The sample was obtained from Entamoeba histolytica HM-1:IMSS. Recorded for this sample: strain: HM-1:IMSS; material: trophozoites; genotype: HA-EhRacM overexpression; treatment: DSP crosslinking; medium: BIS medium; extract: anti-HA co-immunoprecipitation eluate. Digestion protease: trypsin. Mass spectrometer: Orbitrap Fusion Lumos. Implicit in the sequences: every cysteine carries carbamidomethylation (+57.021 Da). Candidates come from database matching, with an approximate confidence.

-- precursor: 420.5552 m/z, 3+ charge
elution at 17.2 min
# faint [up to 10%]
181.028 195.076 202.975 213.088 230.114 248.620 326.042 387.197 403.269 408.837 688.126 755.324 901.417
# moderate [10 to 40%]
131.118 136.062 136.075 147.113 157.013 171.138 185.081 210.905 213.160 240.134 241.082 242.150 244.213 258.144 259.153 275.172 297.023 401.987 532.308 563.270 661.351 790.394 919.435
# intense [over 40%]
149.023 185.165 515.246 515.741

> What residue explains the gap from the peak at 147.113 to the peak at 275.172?
Taking the difference yields 128.059, in agreement with glutamine (Q), residue mass 128.059.

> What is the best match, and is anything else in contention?
VIQEEEEKQK (confident)

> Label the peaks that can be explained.
* 147.113 = y1
* 185.165 = a2
* 213.160 = b2
* 242.150 = internal IQ
* 258.144 = y2-NH3
* 275.172 = y2
* 403.269 = y3
* 515.246 = y8-H2O(2+)
* 515.741 = y8-NH3(2+)
* 532.308 = y4
* 661.351 = y5
* 790.394 = y6
* 901.417 = y7-H2O
* 919.435 = y7

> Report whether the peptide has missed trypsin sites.
1 skipped, after K8.

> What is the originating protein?
Non-canonical E2 ubiquitin-conjugating enzyme C-terminal domain-containing protein (EHI_148780, C4LT46), residues 68 to 77.

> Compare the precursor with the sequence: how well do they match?
A theoretical m/z of 420.5541 puts the error at +2.6 ppm.